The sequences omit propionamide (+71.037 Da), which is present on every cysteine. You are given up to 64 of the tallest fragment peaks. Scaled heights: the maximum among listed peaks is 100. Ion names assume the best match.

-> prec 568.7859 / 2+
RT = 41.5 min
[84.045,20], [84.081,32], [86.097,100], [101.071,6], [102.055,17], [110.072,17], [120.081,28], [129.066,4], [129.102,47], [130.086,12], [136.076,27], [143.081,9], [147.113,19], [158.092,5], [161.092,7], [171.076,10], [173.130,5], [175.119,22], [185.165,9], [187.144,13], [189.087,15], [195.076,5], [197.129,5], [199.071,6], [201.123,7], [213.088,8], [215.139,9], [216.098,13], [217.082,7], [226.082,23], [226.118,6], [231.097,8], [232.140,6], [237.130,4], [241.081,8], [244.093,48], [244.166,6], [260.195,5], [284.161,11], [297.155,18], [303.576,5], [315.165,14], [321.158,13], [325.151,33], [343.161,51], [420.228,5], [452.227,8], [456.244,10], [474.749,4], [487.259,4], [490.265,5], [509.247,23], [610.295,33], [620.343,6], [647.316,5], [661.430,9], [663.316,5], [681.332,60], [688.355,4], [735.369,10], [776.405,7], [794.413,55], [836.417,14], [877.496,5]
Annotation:
175.119,y(1) +R
232.140,y(2) +G
452.227,y(4) +GY
509.247,y(5) +G
610.295,y(6) +T
681.332,y(7) +A
794.413,y(8) +I
244.093,b(2) +[Formyl]-NT
343.161,b(3) +V
456.244,b(4) +I
158.092,y(1)-NH3
663.316,y(7)-H2O
776.405,y(8)-H2O
226.082,b(2)-H2O
325.151,b(3)-H2O
216.098,a(2)
315.165,a(3)
173.130,int(TV-CO)
201.123,int(TV)
86.097,L/I immonium
136.076,Y immonium
Putative peptide: [Formyl]-NTVIATGGYGR (strong, 85%)
Chemical formula: C48H77N15O17; Monoisotopic mass: 1135.5622 Da; Backbone bonds with an ion: 8 of 10; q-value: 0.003; Protein: Succinate dehydrogenase [ubiquinone] flavoprotein subunit, mitochondrial (SDHA, P31039); Protein's organism: Bos taurus; Observed mass: 1135.557 Da

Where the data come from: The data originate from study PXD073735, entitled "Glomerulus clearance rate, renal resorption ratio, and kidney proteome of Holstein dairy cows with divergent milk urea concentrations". Material from Bos taurus was analysed. Experimental condition: strain: German Holstein; material: kidney cortex and medulla; medium: total mixed ration, 15% crude protein. Digested with trypsin. Measurements were performed with Q Exactive HF as the instrument.